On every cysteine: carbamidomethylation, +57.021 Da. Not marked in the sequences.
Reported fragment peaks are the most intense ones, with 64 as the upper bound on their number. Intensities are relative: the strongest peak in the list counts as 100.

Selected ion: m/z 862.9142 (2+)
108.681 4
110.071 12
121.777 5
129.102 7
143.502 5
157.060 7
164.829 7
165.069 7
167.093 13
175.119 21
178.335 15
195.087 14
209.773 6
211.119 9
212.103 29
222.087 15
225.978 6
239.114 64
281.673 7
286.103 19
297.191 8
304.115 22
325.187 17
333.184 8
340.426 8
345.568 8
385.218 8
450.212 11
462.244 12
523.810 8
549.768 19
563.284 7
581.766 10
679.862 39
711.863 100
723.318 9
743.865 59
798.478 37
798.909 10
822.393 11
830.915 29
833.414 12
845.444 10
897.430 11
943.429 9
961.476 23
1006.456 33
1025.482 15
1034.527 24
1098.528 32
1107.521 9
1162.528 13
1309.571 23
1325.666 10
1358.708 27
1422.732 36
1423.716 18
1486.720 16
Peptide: THPNIHQDM[+15.9949]TLM[+15.9949]VR 99%
Modified residues: oxidation on M9 and oxidation on M12 | Chemical formula: C71H117N23O23S2 | Monoisotopic mass: 1723.8134 Da | Mass error: +0.3 ppm | Share of listed intensity explained: 46% | Taxon: Vibrio cholerae
Peak assignments: 110.071 immonium H | 175.119 y1 | 211.119 a2 | 239.114 b2 | 325.187 int PNI | 450.212 b4 | 462.244 int HPNI | 549.768 y9-CH4SO 2+ | 563.284 b5 | 581.766 y9 2+ | 711.863 y12-CH4SO 2+ | 743.865 y12 2+ | 830.915 parent-CH4SO 2+ | 833.414 y7-CH4SO | 897.430 y7 | 943.429 b8 | 961.476 y8-CH4SO | 1025.482 y8 | 1162.528 y9 | 1325.666 y11-CH4SO | 1486.720 y12
Probably mixed in: SSEIDSTPSVGTDESSK (2+), giving 304.115 b3 | 723.318 y7 | 1107.521 y11 | 1309.571 y13

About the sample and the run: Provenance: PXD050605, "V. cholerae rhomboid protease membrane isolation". Material from Vibrio cholerae O1 biovar El Tor str. N16961 was analysed. Sample conditions: strain: N16961; material: membrane fraction; fraction: gel band 10. Digestion of the proteins employed trypsin. Acquired on Orbitrap Fusion Lumos.